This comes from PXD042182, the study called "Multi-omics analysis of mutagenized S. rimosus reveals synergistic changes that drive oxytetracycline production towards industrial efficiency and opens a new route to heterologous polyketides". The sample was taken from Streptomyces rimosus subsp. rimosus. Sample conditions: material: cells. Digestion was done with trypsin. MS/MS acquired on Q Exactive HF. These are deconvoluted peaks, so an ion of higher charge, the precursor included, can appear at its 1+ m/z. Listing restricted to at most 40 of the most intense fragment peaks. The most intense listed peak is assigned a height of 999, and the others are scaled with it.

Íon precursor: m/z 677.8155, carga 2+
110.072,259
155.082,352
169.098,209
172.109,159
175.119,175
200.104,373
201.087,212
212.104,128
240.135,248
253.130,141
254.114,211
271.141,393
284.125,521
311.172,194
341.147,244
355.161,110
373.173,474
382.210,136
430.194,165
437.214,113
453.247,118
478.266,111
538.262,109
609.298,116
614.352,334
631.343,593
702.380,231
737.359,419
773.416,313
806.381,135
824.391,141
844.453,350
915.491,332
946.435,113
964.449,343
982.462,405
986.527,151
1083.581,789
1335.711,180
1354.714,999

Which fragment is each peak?
373.173 y(4), 430.194 y(5) +G, 437.214 b(4), 538.262 b(5) +T, 609.298 b(6) +A, 737.359 b(8) +GA, 824.391 b(9) +S, 982.462 b(11) +TG, 201.087 y(2)-H2O, 355.161 y(4)-H2O, 806.381 b(9)-H2O, 964.449 b(11)-H2O, 200.104 internal AGA, 212.104 internal GPG, 284.125 internal PGE, 341.147 internal GPGE, 110.072 imm(H)

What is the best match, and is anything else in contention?
1) LGEHTAGASTGPGEA: very high